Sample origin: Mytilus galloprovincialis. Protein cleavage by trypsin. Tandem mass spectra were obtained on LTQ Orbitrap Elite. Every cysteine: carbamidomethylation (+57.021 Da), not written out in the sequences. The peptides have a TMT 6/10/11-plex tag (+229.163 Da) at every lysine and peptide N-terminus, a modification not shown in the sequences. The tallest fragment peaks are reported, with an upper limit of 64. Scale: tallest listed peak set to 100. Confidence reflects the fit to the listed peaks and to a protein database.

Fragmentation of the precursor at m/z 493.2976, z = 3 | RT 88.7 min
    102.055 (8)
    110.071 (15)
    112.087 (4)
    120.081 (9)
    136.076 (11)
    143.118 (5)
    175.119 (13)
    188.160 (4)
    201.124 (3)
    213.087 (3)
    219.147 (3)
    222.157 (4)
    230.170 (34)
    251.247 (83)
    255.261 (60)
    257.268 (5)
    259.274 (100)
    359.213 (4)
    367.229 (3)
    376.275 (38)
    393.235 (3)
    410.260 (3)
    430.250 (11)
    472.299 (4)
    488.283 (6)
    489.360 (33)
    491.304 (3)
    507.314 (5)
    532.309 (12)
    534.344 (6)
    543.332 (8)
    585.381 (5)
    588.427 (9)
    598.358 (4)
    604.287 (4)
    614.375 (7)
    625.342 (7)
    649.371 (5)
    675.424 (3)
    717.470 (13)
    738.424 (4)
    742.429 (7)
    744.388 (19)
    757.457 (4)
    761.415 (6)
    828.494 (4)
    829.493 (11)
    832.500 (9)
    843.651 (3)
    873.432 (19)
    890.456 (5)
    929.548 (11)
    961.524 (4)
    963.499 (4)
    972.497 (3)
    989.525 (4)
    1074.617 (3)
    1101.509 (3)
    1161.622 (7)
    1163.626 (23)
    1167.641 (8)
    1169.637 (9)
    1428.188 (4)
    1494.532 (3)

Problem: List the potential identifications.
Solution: YRPDEVLK (confidence 0.99)

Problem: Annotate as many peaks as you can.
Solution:
mz,ion
102.055,imm E
112.087,imm R-NH3
136.076,imm Y
230.170,cleaved tag
376.275,y1
393.235,b1
489.360,y2
532.309,b2-NH3
543.332,y7++
588.427,y3
717.470,y4
744.388,b4-NH3
761.415,b4
832.500,y5
873.432,b5-NH3
890.456,b5
929.548,y6
961.524,a6
972.497,b6-NH3
989.525,b6

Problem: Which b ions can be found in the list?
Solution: b1, b4, b5 and b6.